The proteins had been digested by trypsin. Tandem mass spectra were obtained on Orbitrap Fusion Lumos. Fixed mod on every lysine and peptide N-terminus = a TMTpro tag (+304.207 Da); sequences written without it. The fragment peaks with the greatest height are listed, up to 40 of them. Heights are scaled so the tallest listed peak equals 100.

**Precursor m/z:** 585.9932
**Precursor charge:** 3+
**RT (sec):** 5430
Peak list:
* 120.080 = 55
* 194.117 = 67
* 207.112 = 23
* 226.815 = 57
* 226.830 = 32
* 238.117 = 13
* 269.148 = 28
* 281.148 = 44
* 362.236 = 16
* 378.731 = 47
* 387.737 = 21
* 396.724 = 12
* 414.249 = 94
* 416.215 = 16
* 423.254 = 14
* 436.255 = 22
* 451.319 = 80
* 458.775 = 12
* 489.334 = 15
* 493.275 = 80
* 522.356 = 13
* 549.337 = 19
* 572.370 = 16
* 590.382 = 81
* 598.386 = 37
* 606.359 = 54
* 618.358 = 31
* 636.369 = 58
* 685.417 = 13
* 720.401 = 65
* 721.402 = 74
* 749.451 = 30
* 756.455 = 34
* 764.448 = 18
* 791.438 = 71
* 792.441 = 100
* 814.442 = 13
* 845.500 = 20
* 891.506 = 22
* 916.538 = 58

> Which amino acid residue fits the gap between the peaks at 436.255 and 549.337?
The separation is 113.082, consistent with leucine or isoleucine (L/I) at residue mass 113.084.

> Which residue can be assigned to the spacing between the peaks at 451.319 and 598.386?
Delta = 147.067; match: phenylalanine (F) (residue mass 147.068).

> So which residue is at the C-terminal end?
Lysine, i.e. K.

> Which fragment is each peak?
- 120.08: Imm-F
- 436.26: b1
- 451.32: y1
- 549.34: b2
- 598.39: y2
- 618.36: b3-H2O
- 636.37: b3
- 749.45: b4

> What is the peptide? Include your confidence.
1) MISLFDM(+15.99)FK (very strong)

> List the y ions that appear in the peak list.
y1 and y2.

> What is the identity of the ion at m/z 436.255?
The peak at m/z 436.255 comes from b1, that is, the first residue (M), charge 1+.

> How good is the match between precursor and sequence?
The theoretical m/z is 585.9938, which gives an error of -1.1 ppm.